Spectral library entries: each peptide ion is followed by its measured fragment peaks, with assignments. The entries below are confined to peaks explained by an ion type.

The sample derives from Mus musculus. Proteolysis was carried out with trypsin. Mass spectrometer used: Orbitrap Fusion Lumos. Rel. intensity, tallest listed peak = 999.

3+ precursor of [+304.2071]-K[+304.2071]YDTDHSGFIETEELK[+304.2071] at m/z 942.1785
1231.683: 999 [b5]
451.320: 649 [y1]
1015.608: 507 [b3]
1659.864: 453 [b9]
1631.869: 435 [a9]
564.405: 424 [y2]
1368.746: 385 [b6]
923.538: 362 [y5]
1052.580: 326 [y6]
1512.796: 290 [b8]
1455.772: 253 [b7]
305.214: 235 [cleaved tag]
1340.747: 192 [a6]
1772.947: 181 [b10]
1165.665: 176 [y7]
693.446: 172 [y3]
822.490: 162 [y4]
1901.994: 158 [b11]
1034.568: 146 [y6-H2O]
737.518: 140 [b1]
1494.784: 124 [b8-H2O]
1593.844: 112 [y11]
936.512: 100 [prec-NH3^3+]
110.071: 100 [H immonium]
1744.950: 97 [a10]
2261.118: 81 [b14]
675.434: 70 [y3-H2O]
821.431: 69 [b9-H2O^2+]
905.528: 68 [y5-H2O]
1438.752: 67 [b7-NH3]
Chance of being right: 0.99

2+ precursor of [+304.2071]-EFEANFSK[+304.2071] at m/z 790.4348
434.257: 999 [b1]
710.368: 832 [b3]
895.446: 761 [b5]
538.352: 662 [y2]
451.320: 580 [y1]
305.214: 509 [cleaved tag]
685.420: 438 [y3]
1042.515: 393 [b6]
870.499: 382 [y5]
581.325: 362 [b2]
799.462: 359 [y4]
1146.608: 302 [y7]
406.262: 283 [a1]
1129.549: 277 [b7]
682.373: 203 [a3]
1014.521: 182 [a6]
999.539: 181 [y6]
867.451: 137 [a5]
553.330: 137 [a2]
277.118: 74 [internal FE]
981.533: 64 [y6-H2O]
Chance of being right: 0.99

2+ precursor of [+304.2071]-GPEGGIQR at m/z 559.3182
175.118: 999 [y1]
530.303: 954 [y5]
702.372: 930 [b5]
815.456: 512 [b6]
362.235: 338 [b1]
588.329: 334 [b3]
305.213: 324 [cleaved tag]
756.398: 268 [y7]
286.150: 261 [y2-NH3]
787.461: 195 [a6]
645.350: 193 [b4]
158.092: 157 [y1-NH3]
341.144: 130 [internal PEGG]
112.087: 99 [R-NH3 immonium]
227.102: 90 [internal PE]
284.124: 88 [internal PEG]
739.369: 84 [y7-NH3]
550.308: 83 [prec-H2O^2+]
513.279: 76 [y5-NH3]
Chance of being right: 0.99